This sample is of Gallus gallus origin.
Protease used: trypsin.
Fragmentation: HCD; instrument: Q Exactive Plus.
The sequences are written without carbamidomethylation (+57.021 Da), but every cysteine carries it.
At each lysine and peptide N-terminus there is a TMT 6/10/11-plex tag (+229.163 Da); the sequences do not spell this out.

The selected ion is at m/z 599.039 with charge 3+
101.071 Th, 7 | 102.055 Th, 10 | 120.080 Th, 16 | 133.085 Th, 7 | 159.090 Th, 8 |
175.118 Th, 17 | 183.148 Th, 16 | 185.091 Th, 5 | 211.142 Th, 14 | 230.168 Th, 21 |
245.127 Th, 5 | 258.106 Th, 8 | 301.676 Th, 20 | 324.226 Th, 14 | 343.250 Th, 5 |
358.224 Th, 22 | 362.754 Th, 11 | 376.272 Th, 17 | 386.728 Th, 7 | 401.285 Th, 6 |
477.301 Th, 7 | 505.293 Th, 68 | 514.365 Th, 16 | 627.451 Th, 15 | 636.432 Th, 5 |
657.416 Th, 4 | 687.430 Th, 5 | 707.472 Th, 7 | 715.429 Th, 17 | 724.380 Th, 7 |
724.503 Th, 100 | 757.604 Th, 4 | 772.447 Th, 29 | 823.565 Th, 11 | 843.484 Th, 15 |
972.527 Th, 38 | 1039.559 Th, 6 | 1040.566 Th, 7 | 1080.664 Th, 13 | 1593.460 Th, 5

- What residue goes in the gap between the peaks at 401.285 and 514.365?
  They sit 113.080 apart, and that matches leucine or isoleucine (L/I) (residue mass 113.084).

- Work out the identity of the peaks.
  y1 175.118, y3 401.285, y4 514.365, y5 627.451, y6 724.503, y6^2 362.754, y7 823.565, y10 1080.664, b1 358.224, b2 505.293, b4 715.429, b5 772.447, b6 843.484, b7 972.527, y6-NH3 707.472, a2 477.301, a4 687.430, PI-CO internal 183.148, PI internal 211.142, FP internal 245.127, GAE internal 258.106, PLL internal 324.226, imm(Q) 101.071, imm(E) 102.055, imm(F) 120.080, whole tag 230.168

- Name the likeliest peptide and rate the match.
  QFPIGAEVPLLILR
Est. probability: 0.99

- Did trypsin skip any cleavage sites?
  No missed cleavages.

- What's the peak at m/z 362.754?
  Ion: y6^2. m/z: 362.754. Corresponds to the last 6 residues (PLLILR), charge 2+.

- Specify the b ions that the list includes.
  b1, b2, b4, b5, b6 and b7.